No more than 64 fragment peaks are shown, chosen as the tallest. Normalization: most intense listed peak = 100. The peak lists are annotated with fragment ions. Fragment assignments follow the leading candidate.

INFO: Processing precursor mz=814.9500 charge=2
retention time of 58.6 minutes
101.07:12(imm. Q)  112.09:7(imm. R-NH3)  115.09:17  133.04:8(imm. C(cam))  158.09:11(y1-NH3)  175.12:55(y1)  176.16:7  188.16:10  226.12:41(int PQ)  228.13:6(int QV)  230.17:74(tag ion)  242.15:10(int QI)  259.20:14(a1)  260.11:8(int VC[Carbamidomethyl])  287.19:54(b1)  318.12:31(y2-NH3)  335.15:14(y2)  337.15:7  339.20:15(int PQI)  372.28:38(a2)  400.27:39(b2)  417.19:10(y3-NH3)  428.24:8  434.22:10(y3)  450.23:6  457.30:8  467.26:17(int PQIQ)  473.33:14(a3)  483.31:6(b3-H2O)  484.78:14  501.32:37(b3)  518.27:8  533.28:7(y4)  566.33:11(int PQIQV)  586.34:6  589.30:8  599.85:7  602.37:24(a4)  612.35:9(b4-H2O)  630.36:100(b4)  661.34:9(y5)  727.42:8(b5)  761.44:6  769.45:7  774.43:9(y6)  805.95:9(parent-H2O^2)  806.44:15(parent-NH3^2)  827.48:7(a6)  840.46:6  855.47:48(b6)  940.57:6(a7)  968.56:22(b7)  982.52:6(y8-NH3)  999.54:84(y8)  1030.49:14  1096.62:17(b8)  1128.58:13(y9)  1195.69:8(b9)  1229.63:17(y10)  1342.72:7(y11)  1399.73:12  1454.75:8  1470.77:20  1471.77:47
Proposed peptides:
1. [TMT6plex]-GLTEPQIQVVC[Carbamidomethyl]R (99%)
Modified residues: a TMT 6/10/11-plex tag on the N-terminus and carbamidomethylation on C11
Precursor mass error: -3.9 ppm
Intensity explained: 81%
Protein match: Serine/threonine-protein kinase 10 (Stk10, O55098)
Protein's organism: Mus musculus
Residues the ladder does not order: none

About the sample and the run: The sample originates from Mus musculus. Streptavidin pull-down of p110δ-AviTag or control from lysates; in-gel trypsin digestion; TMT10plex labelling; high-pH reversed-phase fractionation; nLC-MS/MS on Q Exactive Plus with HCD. Sample details: material: CD4+ T cell blasts; extract: streptavidin affinity purification; mixed: p110δ-AviTag vs control pull-down, unstimulated vs TCR-stimulated. The peptides come from proteins digested with trypsin. Peptides were fragmented with HCD and the spectra were recorded on Q Exactive Plus.